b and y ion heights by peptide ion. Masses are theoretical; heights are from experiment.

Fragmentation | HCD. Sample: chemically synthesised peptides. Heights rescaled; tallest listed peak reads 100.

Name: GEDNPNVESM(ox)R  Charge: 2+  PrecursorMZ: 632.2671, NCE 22
175.119	3 y1
187.071	15 b2
302.098	11 b3
322.154	4 y2
409.186	26 y3
416.141	38 b4
424.700	41 y7++
481.722	21 y8++
513.194	4 b5
538.229	62 y4
539.235	23 y9++
603.756	1 y10++
627.237	3 b6
637.297	13 y5
726.305	16 b7
751.340	13 y6
848.393	100 y7
855.348	7 b8
942.380	1 b9
962.436	9 y8
1077.463	9 y9
1089.415	1 b10

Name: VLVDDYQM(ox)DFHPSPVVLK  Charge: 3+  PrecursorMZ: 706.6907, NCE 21
147.113	1 y1
213.160	25 b2
260.197	1 y2
312.228	4 b3
359.265	1 y3
427.255	2 b4
438.769	1 y8++
512.303	1 y9++
542.282	1 b5
569.816	1 y10++
643.334	2 y11++
690.300	1 b11++
705.345	1 b6
707.363	100 y12++
739.471	2 y7
788.895	3 y13++
833.404	1 b7
846.409	5 y14++
876.530	1 y8
903.922	19 y15++
929.938	1 b16++
953.456	31 y16++
1009.998	2 y17++
1095.466	1 b9

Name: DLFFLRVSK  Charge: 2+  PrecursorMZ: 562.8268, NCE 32
147.113	14 y1
229.118	62 b2
234.145	13 y2
301.703	1 y5++
333.213	5 y3
375.237	8 y6++
376.187	23 b3
396.724	1 b6++
446.258	1 b7++
448.771	76 y7++
489.314	17 y4
505.313	16 y8++
602.398	50 y5
749.467	100 y6
792.440	9 b6
891.509	5 b7
896.535	93 y7
978.541	8 b8

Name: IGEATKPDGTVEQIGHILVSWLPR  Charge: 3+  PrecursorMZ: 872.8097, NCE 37
171.113	27 b2
175.119	18 y1
272.172	33 y2
300.155	27 b3
385.256	13 y3
472.240	6 b5
560.835	7 y9++
571.335	12 y4
589.346	3 y10++
600.335	8 b6
658.367	45 y5
757.436	44 y6
774.438	5 y13++
812.415	8 b8
817.413	8 b16++
870.520	100 y7
873.955	4 b17++
903.007	9 y16++
930.497	2 b18++
960.521	6 y17++
970.484	6 b10
983.604	56 y8
1009.047	30 y18++
1069.552	5 b11
1073.094	6 y19++
1120.663	25 y9
1123.618	3 y20++
1177.684	85 y10
1198.595	6 b12
1290.768	23 y11
1326.654	4 b13
1418.827	13 y12
1439.738	3 b14
1496.759	5 b15
1547.869	15 y13
1646.938	3 y14

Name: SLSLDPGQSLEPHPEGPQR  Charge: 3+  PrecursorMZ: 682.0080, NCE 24
175.119	1 y1
201.123	17 b2
288.155	10 b3
342.177	1 y6++
400.230	1 y3
401.239	2 b4
410.707	1 y7++
457.252	2 y4
459.233	5 y8++
516.266	13 b5
523.754	1 y9++
580.296	1 y10++
586.294	1 y5
623.812	5 y11++
670.341	1 b7
683.347	6 y6
687.842	2 y12++
716.352	5 y13++
764.879	100 y14++
798.399	1 b8
820.406	1 y7
822.392	24 y15++
822.897	22 b16++
878.934	6 y16++
885.431	1 b9
917.459	7 y8
922.450	22 y17++
998.515	1 b10
1046.501	1 y9
1127.558	1 b11
1159.585	1 y10
1246.617	1 y11

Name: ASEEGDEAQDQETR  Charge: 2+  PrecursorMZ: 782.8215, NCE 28
159.076	15 b2
175.119	13 y1
276.167	28 y2
288.119	17 b3
405.209	26 y3
417.162	27 b4
474.183	7 b5
533.268	34 y4
574.744	3 y10++
589.210	15 b6
639.266	20 y11++
648.295	66 y5
703.787	22 y12++
718.253	13 b7
747.303	16 y13++
776.353	71 y6
789.290	12 b8
847.390	84 y7
917.348	9 b9
976.433	44 y8
1032.375	6 b10
1091.460	29 y9
1148.481	100 y10
1277.524	39 y11
1289.476	2 b12
1406.567	7 y12

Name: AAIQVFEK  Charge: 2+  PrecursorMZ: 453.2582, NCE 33
143.081	46 b2
147.113	82 y1
256.166	10 b3
276.155	25 y2
382.221	27 y6++
384.224	7 b4
423.224	62 y3
483.293	5 b5
522.292	80 y4
650.351	100 y5
763.435	69 y6
834.472	24 y7

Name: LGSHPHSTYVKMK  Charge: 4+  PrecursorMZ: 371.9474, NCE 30
147.113	79 y1
171.113	13 b2
198.106	2 b4++
253.162	8 y4++
278.153	100 y2
315.161	3 b6++
331.844	3 y8+++
334.694	12 y5++
358.677	4 b7++
364.195	16 y9+++
385.217	7 y6++
395.204	11 b4
406.248	81 y3
409.201	9 b8++
409.882	19 y10+++
428.733	14 y7++
438.892	12 y11+++
457.899	31 y12+++
497.263	48 y8++
505.317	79 y4
540.267	3 b10++
545.789	59 y9++
614.319	9 y10++
629.315	9 b6
668.380	77 y5
716.347	3 b7
769.428	32 y6
817.395	4 b8
856.460	52 y7
993.519	11 y8

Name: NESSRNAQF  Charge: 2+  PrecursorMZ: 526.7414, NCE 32
166.086	30 y1
244.093	27 b2
294.145	5 y2
380.173	6 b7++
574.258	5 b5
688.301	10 b6
722.358	21 y6
759.338	28 b7
809.390	100 y7
887.397	17 b8
938.433	7 y8

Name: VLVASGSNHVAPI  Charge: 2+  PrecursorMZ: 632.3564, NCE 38
132.102	1 y1
213.160	100 b2
229.155	66 y2
300.192	5 y3
312.228	13 b3
383.265	2 b4
470.297	1 b5
536.319	2 y5
614.351	1 b7
650.362	1 y6
728.394	1 b8
737.394	1 y7
794.416	2 y8
865.453	9 b9
881.448	4 y9
952.485	5 y10
964.521	4 b10
1035.558	3 b11
1051.553	3 y11
1164.637	1 y12

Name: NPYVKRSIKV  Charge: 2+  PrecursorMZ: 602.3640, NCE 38
212.103	16 b2
246.181	36 y2
375.166	27 b3
496.816	19 y8++
545.343	54 y9++
730.493	78 y6
829.562	90 y7
992.625	100 y8
1089.678	18 y9

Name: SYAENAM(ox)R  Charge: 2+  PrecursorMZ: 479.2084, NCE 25
251.103	35 b2
322.140	12 b3
354.161	9 y6++
393.191	5 y3
435.692	4 y7++
507.234	20 y4
636.277	29 y5
707.314	100 y6

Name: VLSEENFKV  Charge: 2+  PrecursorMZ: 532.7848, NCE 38
118.086	6 y1
213.160	65 b2
246.181	81 y2
300.192	4 b3
393.250	36 y3
507.293	27 y4
636.335	25 y5
765.378	15 y6
852.410	100 y7
947.483	6 b8
965.494	25 y8